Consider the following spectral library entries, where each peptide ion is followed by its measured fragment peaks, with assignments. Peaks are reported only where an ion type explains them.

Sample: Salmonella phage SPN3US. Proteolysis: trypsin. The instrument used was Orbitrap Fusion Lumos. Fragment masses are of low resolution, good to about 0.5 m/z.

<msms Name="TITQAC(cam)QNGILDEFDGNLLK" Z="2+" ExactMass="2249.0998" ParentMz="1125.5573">
<mz_array>129.04 147.17 187.25 215.14 260.17 298.20 316.23 373.24 444.31 469.25 470.30 487.27 497.30 498.20 499.30 515.34 544.37 642.37 659.30 785.39 806.53 807.49 918.44 935.51 936.45 1050.46 1051.53 1163.58 1333.64</mz_array>
<intensity_array>20 30 100 78 25 15 28 20 24 9 11 21 21 23 9 31 61 18 38 10 27 14 11 20 14 35 27 32 14</intensity_array>
<assignment>"y1-H2O" "y1" "a2" "b2" "y2" "b3-H2O" "b3" "y3" "b4" "y4-H2O" "y4-NH3" "y4 or a5" "b5-H2O" "b5-NH3" "b5-NH3 iso1" "b5" "y5" "y6-NH3" "y6" "b7-H2O" "y7" "y7 iso1" "y8-NH3" "y8" "y8 iso1" "y9" "y9 iso1" "y10" "y12"</assignment>
</msms>
Conf.: almost certain

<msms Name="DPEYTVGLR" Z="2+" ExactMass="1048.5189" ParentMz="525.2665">
<mz_array>136.20 175.28 185.27 195.19 213.26 324.26 327.33 342.25 345.31 444.38 467.78 516.34 545.42 546.40 687.41 690.46 705.43 708.47 709.43 819.54 837.53 934.51</mz_array>
<intensity_array>6 7 22 4 17 6 11 25 100 16 16 18 40 4 9 3 5 43 4 8 25 9</intensity_array>
<assignment>"immonium Y" "y1" "a2" "b2-H2O" "b2" "b3-H2O" "y3-H2O" "b3" "y3" "y4" "y8++" "prec-H2O++" "y5" "y5 iso1" "b6-H2O" "y6-H2O" "b6" "y6" "y6 iso1" "y7-H2O" "y7" "y8"</assignment>
</msms>
Conf.: almost certain